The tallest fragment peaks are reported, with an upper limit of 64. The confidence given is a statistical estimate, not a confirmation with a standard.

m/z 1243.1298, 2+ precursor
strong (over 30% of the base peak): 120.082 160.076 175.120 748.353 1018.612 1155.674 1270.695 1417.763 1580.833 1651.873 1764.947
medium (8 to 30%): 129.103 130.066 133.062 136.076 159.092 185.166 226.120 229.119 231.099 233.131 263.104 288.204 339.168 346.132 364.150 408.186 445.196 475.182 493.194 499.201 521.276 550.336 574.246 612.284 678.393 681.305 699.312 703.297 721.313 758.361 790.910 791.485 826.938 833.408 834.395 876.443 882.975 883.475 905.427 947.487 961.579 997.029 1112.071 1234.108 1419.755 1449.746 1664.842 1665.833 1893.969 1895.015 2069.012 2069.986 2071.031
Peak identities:
immonium F	120.08
immonium Y	136.08
y1	175.12
int EV	229.12
int TE	231.10
b2	263.10
y2	288.20
b3	364.15
int DTEV	445.20
b4-H2O	475.18
b4	493.19
y4	550.34
b5-H2O	574.25
y5	678.39
b6-H2O	703.30
b6	721.31
y13^2+	790.91
y6	791.49
b7	834.40
y15^2+	882.98
y15^2+ iso1	883.48
b8	905.43
y16^2+	947.49
y8	961.58
y17^2+	997.03
y9	1018.61
y19^2+	1112.07
y10	1155.67
precursor-H2O^2+	1234.11
y11	1270.70
y12	1417.76
y13	1580.83
y14	1651.87
y15	1764.95
y16	1893.97
Interpretation: FDTEVELAYFDHGGILQYVIR
Posterior probability: 99%
PTMs: none | Elemental formula: C116H169N27O34 | Calculated monoisotopic mass: 2484.2325 Da | Mass error: +5.0 ppm | Cleavages seen: 17 of 20 | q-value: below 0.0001 | Protein match: Aconitate hydratase 1 (ACO1, Q42560) | Organism: Arabidopsis thaliana | Measured neutral mass: 2484.245 Da | Residues the ladder does not order: F1-D2, G14-I15, Y18-V19

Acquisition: The sample derives from Arabidopsis thaliana. Sample conditions: strain: Col-0; genotype: wild type; material: seedlings (cotyledons); treatment: none (no lincomycin); time: 6 days after sowing; extract: soluble protein fraction. Proteins were digested with trypsin. For these measurements the instrument was Q Exactive.